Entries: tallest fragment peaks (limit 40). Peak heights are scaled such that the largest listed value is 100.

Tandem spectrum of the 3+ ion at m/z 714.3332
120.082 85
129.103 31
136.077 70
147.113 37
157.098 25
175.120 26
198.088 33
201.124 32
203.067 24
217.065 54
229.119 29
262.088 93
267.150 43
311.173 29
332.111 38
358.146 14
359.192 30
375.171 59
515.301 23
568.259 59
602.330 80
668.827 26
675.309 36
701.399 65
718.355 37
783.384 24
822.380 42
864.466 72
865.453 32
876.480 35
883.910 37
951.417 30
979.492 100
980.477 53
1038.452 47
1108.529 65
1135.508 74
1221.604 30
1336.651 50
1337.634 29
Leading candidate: M(+15.99)NLSDEVDLEDYVSRPDK
Assignment confidence: 0.99
Next best: none
Modifications: oxidation on M1; Elemental formula: C89H141N23O36S; Measured neutral mass: 2139.978 Da; Order not shown by the fragments: M1-N2, S4-E6, P16-D17
Fragment ions: y1-H2O (129.103), Imm-Y (136.077), y1 (147.113), b2-CH4SO (198.088), int LS (201.124), int SD (203.067), int EV (229.119), b2 (262.088), b3-CH4SO (311.173), int SDE (332.111), b3-NH3 (358.146), y3 (359.192), b3 (375.171), y4 (515.301), y5 (602.330), y11^2+ (668.827), y6 (701.399), y12^2+ (718.355), y7 (864.466), y15^2+ (883.910), y8 (979.492), y9 (1108.529), y10 (1221.604), y11 (1336.651)

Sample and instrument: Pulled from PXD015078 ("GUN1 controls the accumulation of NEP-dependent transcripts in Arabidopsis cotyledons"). Taxon: Arabidopsis thaliana. The sample: strain: Col-0; genotype: wild type; material: seedlings (cotyledons); treatment: lincomycin; time: 6 days after sowing; extract: soluble protein fraction. The protease here was trypsin. Instrument = Q Exactive.